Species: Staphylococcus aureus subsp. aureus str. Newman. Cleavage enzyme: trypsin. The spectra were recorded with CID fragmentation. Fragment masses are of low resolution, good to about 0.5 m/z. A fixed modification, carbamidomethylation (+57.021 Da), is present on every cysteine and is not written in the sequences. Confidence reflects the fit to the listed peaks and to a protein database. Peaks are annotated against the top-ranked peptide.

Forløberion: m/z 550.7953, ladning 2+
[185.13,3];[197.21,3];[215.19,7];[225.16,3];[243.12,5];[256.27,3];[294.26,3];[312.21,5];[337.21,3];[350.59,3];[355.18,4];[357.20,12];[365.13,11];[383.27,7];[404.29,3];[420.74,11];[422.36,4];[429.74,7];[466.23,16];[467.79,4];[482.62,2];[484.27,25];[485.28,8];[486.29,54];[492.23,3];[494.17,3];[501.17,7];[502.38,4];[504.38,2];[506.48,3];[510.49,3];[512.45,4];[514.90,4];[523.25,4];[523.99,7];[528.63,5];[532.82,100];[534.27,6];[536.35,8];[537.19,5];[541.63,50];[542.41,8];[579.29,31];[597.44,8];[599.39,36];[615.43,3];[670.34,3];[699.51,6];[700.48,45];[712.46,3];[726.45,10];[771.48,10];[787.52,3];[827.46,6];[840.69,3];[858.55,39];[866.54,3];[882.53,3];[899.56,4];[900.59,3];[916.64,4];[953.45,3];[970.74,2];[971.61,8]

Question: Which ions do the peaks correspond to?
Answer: 486.29 y4, 541.63 parent-H2O²⁺, 700.48 y6, 858.55 y8, 599.39 y5, 484.27 b5-H2O, 357.20 y3, 420.74 y8-H2O²⁺, 771.48 y7, 726.45 b7-H2O, 597.44 b6-H2O, 971.61 y9, 485.28 b5-H2O M+1, 383.27 b4-H2O, 429.74 y8²⁺, 215.19 a2, 827.46 b8-H2O, 243.12 b2, 312.21 b3-H2O, 916.64 b9, 185.13 y1, 225.16 b2-H2O, 256.27 y2, 615.43 b6

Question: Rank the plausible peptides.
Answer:
#1 EISATIETAR[+10.0083]: 99%

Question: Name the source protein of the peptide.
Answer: UDP-N-acetylmuramate--L-alanine ligase (murC, A6QHS3), residues 319 to 328.